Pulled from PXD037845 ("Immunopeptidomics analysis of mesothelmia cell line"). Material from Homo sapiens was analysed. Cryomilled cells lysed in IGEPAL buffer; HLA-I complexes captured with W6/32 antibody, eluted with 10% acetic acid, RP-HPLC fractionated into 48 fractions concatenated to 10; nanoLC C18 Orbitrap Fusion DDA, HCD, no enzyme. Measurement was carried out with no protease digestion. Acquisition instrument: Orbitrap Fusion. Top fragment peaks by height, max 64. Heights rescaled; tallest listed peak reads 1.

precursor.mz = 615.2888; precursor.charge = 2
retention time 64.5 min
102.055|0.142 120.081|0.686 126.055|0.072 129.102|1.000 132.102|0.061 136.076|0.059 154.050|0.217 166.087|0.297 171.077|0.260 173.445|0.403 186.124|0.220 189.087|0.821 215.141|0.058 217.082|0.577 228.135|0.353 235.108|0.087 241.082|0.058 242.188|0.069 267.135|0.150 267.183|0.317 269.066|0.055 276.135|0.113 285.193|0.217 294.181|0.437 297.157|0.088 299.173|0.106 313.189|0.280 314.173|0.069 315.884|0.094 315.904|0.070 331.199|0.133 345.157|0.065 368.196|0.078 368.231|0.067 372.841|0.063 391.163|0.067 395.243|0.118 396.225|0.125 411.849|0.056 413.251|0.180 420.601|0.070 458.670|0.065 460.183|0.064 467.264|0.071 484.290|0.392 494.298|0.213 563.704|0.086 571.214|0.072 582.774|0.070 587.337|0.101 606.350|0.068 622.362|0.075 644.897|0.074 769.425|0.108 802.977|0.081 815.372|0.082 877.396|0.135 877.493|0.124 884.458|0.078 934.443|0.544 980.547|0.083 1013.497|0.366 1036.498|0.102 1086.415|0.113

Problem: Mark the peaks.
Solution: 166.087 y1; 294.181 y2; 494.298 y4; 622.362 y5; 769.425 y6; 884.458 y7; 1013.497 y8; 217.082 b2; 189.087 a2; 391.163 int. DFQ; 102.055 immonium E; 120.081 immonium F

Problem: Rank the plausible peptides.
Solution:
- SEEDFQSLKF - near certain

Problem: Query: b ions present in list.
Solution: b2.

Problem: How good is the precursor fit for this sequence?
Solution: theoretical_mz=615.2879; error=+1.5 ppm.

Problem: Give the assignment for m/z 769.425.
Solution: What appears at m/z 769.425 is y6, namely the last 6 residues (FQSLKF), charge 1+.

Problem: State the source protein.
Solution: Spindle assembly abnormal protein 6 homolog (SASS6, Q6UVJ0), residues 63 to 72.